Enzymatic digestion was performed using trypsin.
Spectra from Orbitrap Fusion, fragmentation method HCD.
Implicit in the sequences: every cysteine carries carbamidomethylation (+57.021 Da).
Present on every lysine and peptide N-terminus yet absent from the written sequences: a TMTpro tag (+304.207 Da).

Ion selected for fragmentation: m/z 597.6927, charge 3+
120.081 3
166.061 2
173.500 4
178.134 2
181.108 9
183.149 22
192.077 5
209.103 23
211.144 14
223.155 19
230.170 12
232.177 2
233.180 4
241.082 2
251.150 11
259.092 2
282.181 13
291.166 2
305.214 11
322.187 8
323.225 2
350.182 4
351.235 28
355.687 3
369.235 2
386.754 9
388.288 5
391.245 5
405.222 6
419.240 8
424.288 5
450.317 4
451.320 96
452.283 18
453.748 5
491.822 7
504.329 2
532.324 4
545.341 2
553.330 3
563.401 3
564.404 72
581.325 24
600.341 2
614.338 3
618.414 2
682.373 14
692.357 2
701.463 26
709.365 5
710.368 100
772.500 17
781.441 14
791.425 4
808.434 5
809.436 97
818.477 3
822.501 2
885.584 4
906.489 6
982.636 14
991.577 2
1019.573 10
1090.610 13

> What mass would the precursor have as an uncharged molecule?
By the relation M = (m/z − 1.00728) × 3, M is 1790.056 Da.

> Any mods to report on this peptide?
The answer is no.

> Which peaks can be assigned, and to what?
451.320 (y1) | 564.404 (y2) | 701.463 (y3) | 351.235 (y3++) | 772.500 (y4) | 386.754 (y4++) | 885.584 (y5) | 982.636 (y6) | 491.822 (y6++) | 452.283 (b1) | 581.325 (b2) | 710.368 (b3) | 809.436 (b4) | 906.489 (b5) | 1019.573 (b6) | 1090.610 (b7) | 614.338 (b8++) | 692.357 (b3-H2O) | 791.425 (b4-H2O) | 424.288 (a1) | 553.330 (a2) | 682.373 (a3) | 781.441 (a4) | 991.577 (a6) | 181.108 (internal AH-CO) | 183.149 (internal PI-CO) | 209.103 (internal AH) | 211.144 (internal PI) | 223.155 (internal HI-CO) | 241.082 (internal EE-H2O) | 251.150 (internal HI) | 259.092 (internal EE) | 282.181 (internal PIA) | 322.187 (internal IAH) | 419.240 (internal PIAH) | 532.324 (internal PIAHI) | 120.081 (F immonium) | 305.214 (intact tag)

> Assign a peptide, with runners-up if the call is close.
FEEVPIAHIK
Estimated confidence: almost certain, 99%

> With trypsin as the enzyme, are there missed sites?
No.

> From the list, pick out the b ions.
b1, b2, b3, b4, b5, b6, b7 and b8.

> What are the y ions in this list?
y1, y2, y3, y4, y5 and y6.